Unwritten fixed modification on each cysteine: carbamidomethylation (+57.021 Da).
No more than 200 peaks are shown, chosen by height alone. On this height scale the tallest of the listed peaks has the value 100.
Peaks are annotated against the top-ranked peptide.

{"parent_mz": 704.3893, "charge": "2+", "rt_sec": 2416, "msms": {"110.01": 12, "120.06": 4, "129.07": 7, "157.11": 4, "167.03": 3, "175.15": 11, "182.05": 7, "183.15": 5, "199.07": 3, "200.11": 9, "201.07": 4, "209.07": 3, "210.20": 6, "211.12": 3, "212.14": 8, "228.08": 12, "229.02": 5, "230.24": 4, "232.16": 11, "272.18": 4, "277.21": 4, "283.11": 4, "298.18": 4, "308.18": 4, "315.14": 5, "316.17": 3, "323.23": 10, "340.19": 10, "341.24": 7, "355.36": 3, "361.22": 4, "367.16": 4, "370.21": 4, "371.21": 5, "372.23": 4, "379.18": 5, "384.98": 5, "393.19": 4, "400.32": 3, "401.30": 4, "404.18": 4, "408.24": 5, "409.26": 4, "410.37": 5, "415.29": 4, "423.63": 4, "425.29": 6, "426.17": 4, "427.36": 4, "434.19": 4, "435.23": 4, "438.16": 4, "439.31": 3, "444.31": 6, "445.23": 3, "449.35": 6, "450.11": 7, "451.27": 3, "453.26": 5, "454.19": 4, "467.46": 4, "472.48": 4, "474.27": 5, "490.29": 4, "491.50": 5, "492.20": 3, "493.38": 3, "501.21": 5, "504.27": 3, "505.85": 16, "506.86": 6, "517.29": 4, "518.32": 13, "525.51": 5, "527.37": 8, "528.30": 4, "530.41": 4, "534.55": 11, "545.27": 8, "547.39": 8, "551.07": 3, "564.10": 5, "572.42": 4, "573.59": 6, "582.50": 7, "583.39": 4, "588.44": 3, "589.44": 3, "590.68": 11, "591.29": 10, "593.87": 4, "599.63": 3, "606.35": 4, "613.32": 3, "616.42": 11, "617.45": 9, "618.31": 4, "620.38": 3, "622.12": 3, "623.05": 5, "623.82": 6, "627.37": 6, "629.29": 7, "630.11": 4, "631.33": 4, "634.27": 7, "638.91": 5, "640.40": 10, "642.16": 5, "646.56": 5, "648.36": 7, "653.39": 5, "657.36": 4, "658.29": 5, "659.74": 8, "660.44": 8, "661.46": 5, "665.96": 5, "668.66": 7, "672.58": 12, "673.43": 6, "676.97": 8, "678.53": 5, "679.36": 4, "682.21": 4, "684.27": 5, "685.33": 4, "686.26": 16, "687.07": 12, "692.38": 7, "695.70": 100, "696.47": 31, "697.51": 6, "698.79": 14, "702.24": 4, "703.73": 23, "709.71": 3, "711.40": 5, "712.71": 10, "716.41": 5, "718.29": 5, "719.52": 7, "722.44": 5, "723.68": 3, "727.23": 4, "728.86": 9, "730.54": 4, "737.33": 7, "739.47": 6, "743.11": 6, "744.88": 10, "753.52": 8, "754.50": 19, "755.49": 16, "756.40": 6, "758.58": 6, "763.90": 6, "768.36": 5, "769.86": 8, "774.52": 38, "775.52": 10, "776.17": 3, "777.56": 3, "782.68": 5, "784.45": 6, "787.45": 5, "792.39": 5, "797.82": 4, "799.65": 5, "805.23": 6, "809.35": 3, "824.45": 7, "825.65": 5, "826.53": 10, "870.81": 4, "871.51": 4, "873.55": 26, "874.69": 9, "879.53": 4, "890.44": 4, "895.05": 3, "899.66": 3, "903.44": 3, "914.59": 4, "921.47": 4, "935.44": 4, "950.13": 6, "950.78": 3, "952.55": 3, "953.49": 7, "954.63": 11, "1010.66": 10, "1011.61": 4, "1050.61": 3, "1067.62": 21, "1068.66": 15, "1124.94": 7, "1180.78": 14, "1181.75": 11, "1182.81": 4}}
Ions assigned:
175.15: y1 +R
232.16: y2 +G
361.22: y3 +E
474.27: y4 +L
545.27: y5 +A
774.52: y7 +TQ
873.55: y8 +V
1010.66: y9 +H
505.85: y9++
1067.62: y10 +G
534.55: y10++
1180.78: y11 +L
640.40: y12++ +V
228.08: b2 +QV
210.20: b2-H2O
323.23: b3-H2O
518.32: b5-NH3
616.42: b6-H2O
200.11: a2
695.70: p-H2O++
110.01: Imm-H
775.52: y7 M+1
874.69: y8 M+1
1011.61: y9 M+1
1068.66: y10 M+1
1181.75: y11 M+1
Peptide call: QVLGHVTQALEGR, probability 0.99
Chemical formula: C60H102N20O19
Monoisotopic mass: 1406.7630 Da
Precursor mass error: +0.7 ppm
Intensity explained: 29%
Bonds covered: 11 of 12
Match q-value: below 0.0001
Protein's organism: Toxoplasma gondii
Measured neutral mass: 1406.764 Da

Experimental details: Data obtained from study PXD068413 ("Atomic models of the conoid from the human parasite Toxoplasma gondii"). The sample was obtained from Toxoplasma gondii. Proteins were subjected to digestion with trypsin. Which instrument? Orbitrap Eclipse. Fragment masses are of low resolution, good to about 0.5 m/z.